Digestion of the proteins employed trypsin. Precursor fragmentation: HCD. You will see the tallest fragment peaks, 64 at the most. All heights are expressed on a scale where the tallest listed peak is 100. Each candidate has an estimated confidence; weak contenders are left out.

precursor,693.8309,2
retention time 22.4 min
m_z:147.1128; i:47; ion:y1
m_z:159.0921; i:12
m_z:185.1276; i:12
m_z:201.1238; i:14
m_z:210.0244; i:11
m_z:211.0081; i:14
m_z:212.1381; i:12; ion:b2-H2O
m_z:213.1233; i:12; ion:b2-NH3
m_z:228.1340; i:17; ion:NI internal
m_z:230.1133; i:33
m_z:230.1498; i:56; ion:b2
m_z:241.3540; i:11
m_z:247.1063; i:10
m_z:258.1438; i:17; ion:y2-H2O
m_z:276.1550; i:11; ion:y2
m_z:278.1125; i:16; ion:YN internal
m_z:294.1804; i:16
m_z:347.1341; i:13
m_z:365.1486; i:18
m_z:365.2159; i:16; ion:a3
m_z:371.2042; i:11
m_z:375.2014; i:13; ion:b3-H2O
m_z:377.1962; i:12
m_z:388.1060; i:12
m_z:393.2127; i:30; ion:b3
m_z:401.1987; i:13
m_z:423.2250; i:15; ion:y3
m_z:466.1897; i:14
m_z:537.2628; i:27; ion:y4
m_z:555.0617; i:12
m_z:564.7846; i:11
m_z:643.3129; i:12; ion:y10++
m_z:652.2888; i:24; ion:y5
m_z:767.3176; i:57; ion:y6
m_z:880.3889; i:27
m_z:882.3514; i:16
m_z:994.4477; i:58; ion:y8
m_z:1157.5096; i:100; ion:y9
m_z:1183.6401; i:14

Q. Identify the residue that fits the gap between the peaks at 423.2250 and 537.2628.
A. With a residue mass of 114.0429, asparagine (N) matches the gap of 114.0378.

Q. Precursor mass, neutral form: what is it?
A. 1385.647 Da; that is (m/z − 1.00728) times 2.

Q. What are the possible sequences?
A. TKYNIDDNFEK, almost certain, 99%

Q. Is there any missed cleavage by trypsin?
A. The peptide has 1, after K2.